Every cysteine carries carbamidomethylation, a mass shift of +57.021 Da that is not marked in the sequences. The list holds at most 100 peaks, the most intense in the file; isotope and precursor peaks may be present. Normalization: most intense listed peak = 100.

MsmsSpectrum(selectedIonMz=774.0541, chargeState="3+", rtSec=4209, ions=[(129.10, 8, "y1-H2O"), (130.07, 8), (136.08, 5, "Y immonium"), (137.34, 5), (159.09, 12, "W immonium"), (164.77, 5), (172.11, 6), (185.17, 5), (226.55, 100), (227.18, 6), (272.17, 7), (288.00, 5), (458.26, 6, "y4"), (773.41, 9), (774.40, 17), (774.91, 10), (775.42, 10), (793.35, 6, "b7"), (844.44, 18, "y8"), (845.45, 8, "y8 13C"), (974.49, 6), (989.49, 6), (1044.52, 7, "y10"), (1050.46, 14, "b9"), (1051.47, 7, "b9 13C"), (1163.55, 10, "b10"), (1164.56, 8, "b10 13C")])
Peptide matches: {"RYDEAASWALIAEPTTSPDVK": "90%"}
Mods: none | Theoretical neutral mass: 2319.1383 Da | Error: +0.9 ppm | Matched intensity: 35% | Bond coverage: 6 of 20 | From protein: Glucosidase II subunit alpha (FOMPIDRAFT_158335, S8ECS5) | Position in protein: 108-128 | Measured neutral mass: 2319.140 Da

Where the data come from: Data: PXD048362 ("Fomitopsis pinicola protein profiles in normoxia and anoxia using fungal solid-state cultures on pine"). Organism(s): Fomitopsis pinicola. Digestion enzyme: trypsin. Instrument | Orbitrap Exploris 480.